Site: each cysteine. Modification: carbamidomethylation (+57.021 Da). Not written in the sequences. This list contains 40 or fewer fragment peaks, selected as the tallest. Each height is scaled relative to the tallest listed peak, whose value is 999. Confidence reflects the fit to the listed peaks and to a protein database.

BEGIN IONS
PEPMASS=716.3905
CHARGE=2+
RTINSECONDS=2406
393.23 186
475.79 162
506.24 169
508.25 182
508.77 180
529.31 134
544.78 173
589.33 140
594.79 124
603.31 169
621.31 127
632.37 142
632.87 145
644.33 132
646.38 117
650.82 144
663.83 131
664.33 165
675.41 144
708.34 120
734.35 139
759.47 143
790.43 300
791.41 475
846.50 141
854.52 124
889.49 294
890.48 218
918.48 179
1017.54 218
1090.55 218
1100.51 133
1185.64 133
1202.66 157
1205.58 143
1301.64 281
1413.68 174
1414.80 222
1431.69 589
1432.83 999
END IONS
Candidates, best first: {"VLFGPIADIAMER": 0.65, "something else": 0.35}
Observed mass: 1430.766 Da
Labelled peaks:
| m/z | ion |
|---|---|
| 506.24 | y4 |
| 734.35 | y6 |
| 918.48 | y8 |

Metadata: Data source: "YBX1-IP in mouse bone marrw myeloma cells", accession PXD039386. Source organism: Mus musculus. Proteins interacting with YBX1 were immunoprecipitated from total lysate of mouse bone marrow myeloma cells using a YBX1 antibody and identified by mass spectrometry. Sample details: material: bone marrow myeloma cells; treatment: immunoprecipitation with anti-YBX1 antibody; extract: YBX1 immunoprecipitate, in-gel trypsin digest. The peptides come from proteins digested with trypsin. MS2 spectra: CID, acquired on Q Exactive HF.